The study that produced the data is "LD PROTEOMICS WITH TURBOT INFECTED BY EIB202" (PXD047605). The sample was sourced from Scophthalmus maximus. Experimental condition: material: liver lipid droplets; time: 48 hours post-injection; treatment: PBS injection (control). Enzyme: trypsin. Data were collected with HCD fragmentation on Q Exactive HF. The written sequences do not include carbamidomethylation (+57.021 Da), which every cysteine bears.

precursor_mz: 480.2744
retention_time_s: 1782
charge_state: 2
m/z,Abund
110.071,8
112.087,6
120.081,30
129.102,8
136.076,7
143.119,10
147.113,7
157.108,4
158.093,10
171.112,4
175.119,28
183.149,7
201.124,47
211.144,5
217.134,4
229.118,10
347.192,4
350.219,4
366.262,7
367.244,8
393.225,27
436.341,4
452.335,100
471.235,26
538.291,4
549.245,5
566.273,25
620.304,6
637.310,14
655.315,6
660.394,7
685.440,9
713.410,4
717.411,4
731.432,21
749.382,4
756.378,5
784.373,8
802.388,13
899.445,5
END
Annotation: 201.124: a_2 | 731.432: y_7 | 229.118: b_2 | 129.102: y_1-H2O | 147.113: y_1 | 660.394: y_6 | 347.192: y_3 | 713.410: y_7-H2O
Sequence: DIATIVAEK (98%)
Mods: none; Chemical formula: C42H74N10O15; Monoisotopic mass: 958.5335 Da; Bond coverage: 4 of 8; Precursor neutral mass: 958.534 Da; Residues whose order the peaks leave open: D1-I2, T4-V6, A7-E8
Likely also present: RFFDAFR (2+), giving 175.119: y_1 | 393.225: y_3 | 566.273: b_4 | 637.310: b_5 | 784.373: b_6 | 802.388: y_6